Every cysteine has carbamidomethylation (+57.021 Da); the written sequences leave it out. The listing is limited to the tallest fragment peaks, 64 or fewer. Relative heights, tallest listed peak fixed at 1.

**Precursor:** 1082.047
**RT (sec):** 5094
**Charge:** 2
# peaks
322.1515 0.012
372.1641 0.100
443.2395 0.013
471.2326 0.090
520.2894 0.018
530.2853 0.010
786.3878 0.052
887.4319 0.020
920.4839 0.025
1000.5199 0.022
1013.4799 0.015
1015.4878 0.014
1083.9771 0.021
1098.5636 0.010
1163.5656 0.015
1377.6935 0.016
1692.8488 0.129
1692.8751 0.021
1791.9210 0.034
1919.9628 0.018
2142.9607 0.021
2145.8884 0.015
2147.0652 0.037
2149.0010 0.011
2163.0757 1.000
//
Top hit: GWQVPAFTLGGEATDIVVM[+15.9949]R - very likely, 90%
Calculated monoisotopic mass: 2162.0830 Da
Explained intensity: 90%
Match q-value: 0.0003
Measured neutral mass: 2162.079 Da
Order not fixed by the main ion series: G1-W2, P5-F7, G10-E12, A13-I16, M19-R20
Peak annotations: 322.1515 [y(2) +M[+15.9949]R], 520.2894 [y(4) +VV], 920.4839 [y(8)], 1163.5656 [y(11) +GGE], 1377.6935 [y(13) +TL], 1692.8488 [y(16) +PAF], 1791.9210 [y(17) +V], 1919.9628 [y(18) +Q], 372.1641 [b(3) +GWQ], 471.2326 [b(4) +V], 786.3878 [b(7) +PAF], 887.4319 [b(8) +T], 1000.5199 [b(9) +L], 443.2395 [a(4)], 2163.0757 [precursor]

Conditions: The sample was prepared from Escherichia coli. Sample conditions: run type: fraction series; extract: tryptic digest, SCX StageTip fractionation; fraction: SCX fraction 1. The protease here was trypsin. Measured on timsTOF Pro.